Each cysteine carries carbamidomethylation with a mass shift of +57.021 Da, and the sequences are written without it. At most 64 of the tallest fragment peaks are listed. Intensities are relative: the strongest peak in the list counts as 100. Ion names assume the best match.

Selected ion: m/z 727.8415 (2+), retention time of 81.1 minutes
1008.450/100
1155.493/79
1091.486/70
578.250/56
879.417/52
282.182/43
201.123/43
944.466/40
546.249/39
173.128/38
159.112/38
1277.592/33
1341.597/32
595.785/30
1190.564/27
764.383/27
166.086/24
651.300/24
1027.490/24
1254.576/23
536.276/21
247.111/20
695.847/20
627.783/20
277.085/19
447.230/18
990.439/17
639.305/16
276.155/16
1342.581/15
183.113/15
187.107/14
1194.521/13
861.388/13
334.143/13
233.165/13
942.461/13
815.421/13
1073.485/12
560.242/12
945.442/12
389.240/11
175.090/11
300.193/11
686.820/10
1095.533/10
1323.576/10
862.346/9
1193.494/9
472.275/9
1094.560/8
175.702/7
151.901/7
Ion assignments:
276.16 y2
389.24 y3
536.28 y4
651.30 y5
764.38 y6
879.42 y7
1008.45 y8
1155.49 y9
578.25 y9 2+
1254.58 y10
627.78 y10 2+
1341.60 y11
201.12 b2
300.19 b3
447.23 b4
472.28 y4-CH4SO
815.42 y7-CH4SO
861.39 y7-H2O
990.44 y8-H2O
546.25 y9-CH4SO 2+
1190.56 y10-CH4SO
595.79 y10-CH4SO 2+
1277.59 y11-CH4SO
1323.58 y11-H2O
183.11 b2-H2O
282.18 b3-H2O
173.13 a2
695.85 prec-CH4SO 2+
159.11 SV-CO internal
187.11 SV internal
247.11 VM[Oxidation] internal
277.09 M[Oxidation]E internal
334.14 SVM[Oxidation] internal
Rank 1: ISVM[Oxidation]EDLDM[Oxidation]LEK (confidence 99%)
Elemental formula: C60H103N13O24S2
Calculated monoisotopic mass: 1453.6680 Da
Precursor mass error: +0.3 ppm
Intensity explained: 74%
Bonds covered: 10 of 11
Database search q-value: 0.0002
Protein: 4-hydroxyphenylpyruvate dioxygenase (RvY_09880-1, A0A1D1VAW0)
Residues: 309-320
Organism: Ramazzottius varieornatus
Neutral mass: 1453.668 Da
Stretches of unproven order: E11-K12

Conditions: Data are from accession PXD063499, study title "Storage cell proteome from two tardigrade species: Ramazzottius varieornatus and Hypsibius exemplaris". The study covers Ramazzottius varieornatus and Hypsibius exemplaris. Sample conditions: material: storage cells; treatment: starved 48 h. Peptides were produced with trypsin as the protease. These are HCD spectra acquired on Orbitrap Exploris 480.